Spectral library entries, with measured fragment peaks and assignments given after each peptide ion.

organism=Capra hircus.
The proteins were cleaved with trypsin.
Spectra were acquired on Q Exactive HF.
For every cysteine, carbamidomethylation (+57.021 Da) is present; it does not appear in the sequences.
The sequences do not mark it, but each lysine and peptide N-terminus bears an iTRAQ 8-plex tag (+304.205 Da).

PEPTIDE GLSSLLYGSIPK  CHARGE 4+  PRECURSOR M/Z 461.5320
102.0545 4
110.0716 10
136.0755 100 imm. Y
139.0874 6
141.0918 7
145.1002 7
147.1087 14
149.1165 7
153.1087 15
155.1178 6
158.0939 6
169.0612 7
171.9400 5
173.1285 12
175.1185 9
177.1022 11
201.1249 8
201.1845 23
203.1837 13
205.1908 8
212.1415 6
215.1212 8
219.1924 20
221.0927 15
221.1941 12
223.2011 10
227.4024 8
227.4286 18
249.1598 11 internal LY-CO
274.6868 89 y2++
277.1537 5 internal LY
280.1647 5
290.1146 13
305.2106 16 tag ion
307.1822 6
308.1255 7
345.2231 6
362.2296 60 b1
447.3189 15 a2
451.3141 77 y1
457.2502 5
474.2651 9
475.3170 25 b2
544.3372 9 b3-H2O
548.3652 72 y2
552.3635 8
562.3397 11 b3
588.3538 11
589.3572 14 y8-NH3++
621.3802 8 a4
631.3679 37 b4-H2O
649.3737 34 b4
734.4679 8 a5
744.4492 15 b5-H2O
762.4630 39 b5
875.5428 21 b6
939.1621 5
Posterior probability: 0.99

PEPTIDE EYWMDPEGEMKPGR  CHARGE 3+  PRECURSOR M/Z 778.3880
102.0551 10 imm. E
104.0527 18 imm. M
110.0714 26
130.0650 10
133.0433 10
136.0759 18 imm. Y
139.0862 13
141.0927 18
141.1025 18
143.1073 13
145.1006 31
147.1086 40
149.1162 16
157.0964 11
159.0909 73 imm. W
159.1046 14
163.1112 24
165.1178 18
175.1191 20 y1
199.1075 15
201.1822 100
203.1835 55
205.1902 26
219.1925 63
221.1944 38
223.2013 15
227.1024 13
227.4227 13
305.2083 25
312.1678 19 y3-NH3
323.2199 57
329.1935 52 y3
374.2316 31
391.2685 11
405.2695 13
413.1642 10 internal PEGE
434.2513 96 b1
451.3160 19
459.7995 49
473.7961 33
487.3174 11
502.3138 31
510.3264 14
515.3162 29
524.3229 13
539.8016 17 y7++
569.3206 23 a2
580.8621 13
581.3616 14
597.3125 58 b2
611.3489 13
652.8475 56 y9++
740.4265 10
740.9271 17
755.4024 13 a3
783.3924 25 b3
892.5314 15 y5
1000.4918 31
1029.4613 36 b5
1030.4510 18
1078.5968 23 y7
1158.5944 11
1207.6398 12 y8
1304.6871 46 y9
Posterior probability: 0.99

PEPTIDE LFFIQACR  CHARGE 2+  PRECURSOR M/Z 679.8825
101.0707 12 imm. Q
110.0716 13
112.0870 10 imm. R-NH3
112.1125 13
133.0428 13 imm. C(cam)
136.0758 5
139.0858 6
141.0919 9
141.1040 9
143.1100 5
145.1015 12
147.1091 21
149.1169 6
157.0969 8
158.0929 12 y1-NH3
163.1109 9
171.1674 6
175.1190 44 y1
200.1062 6
201.1809 34
203.1834 21
205.1909 13
219.1944 11
221.1945 10
225.1963 8
227.4245 30
233.1657 12
248.2313 5
261.1602 24
267.1492 14
295.1454 19
304.2254 12
305.2092 12 tag ion
318.1221 25 y2-NH3
319.1817 7
335.1472 7 y2
347.1812 8
389.1611 10 y3-NH3
389.2174 11 internal FIQ
390.2968 12 a1
406.1875 11 y3
408.2293 24 internal FFI
409.5436 5
416.7749 6
418.2920 38 b1
499.2132 9
517.2217 10 y4-NH3
534.2439 17 y4
536.2859 8 internal FFIQ
537.3677 8 a2
565.3594 17 b2
647.3275 15 y5
712.4318 18 b3
794.3975 32 y6
825.4918 7
924.4505 7 y7-NH3
941.4708 60 y7
963.5411 6
1054.5518 100
1140.5670 10
1210.6329 8
1212.6499 12
1216.6578 10
1218.6713 17
Posterior probability: 0.99

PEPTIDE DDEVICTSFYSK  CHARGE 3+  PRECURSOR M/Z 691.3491
102.0549 6 imm. E
104.0531 3
110.0711 11
129.1028 4
131.1180 4
133.0431 29 imm. C(cam)
136.0757 37 imm. Y
139.0865 5
141.0933 9
143.1039 5
145.1008 9
147.1094 18
149.1163 6
153.0657 3
153.1070 4
157.0978 3
159.1042 7
163.1112 5
171.0768 11
175.1195 7
183.1129 3
191.1058 3
201.1829 23
203.1835 26
205.1906 11
207.1131 5
219.1933 21
221.1950 19
223.2011 8
227.4238 10
244.0755 4
274.1242 5
283.1435 5
287.0792 3
305.2075 10
313.0991 6
323.2225 4
331.1078 7
376.2473 3
382.1893 4
420.2357 15 b1
451.3156 29 y1
486.1671 4
535.2601 30 b2
538.3463 37 y2
555.8428 3
585.2261 4
636.3071 10 a3
663.3067 4
664.3044 87 b3
673.3784 3
701.4081 21 y3
735.3795 17 a4
762.3716 8
763.3727 100 b4
848.4656 14 y4
849.4875 3
875.4575 3
876.4564 43 b5
935.5015 6 y5
945.4791 6
1036.5137 4 precursor++
1188.5447 3
1206.5680 5
Posterior probability: 0.99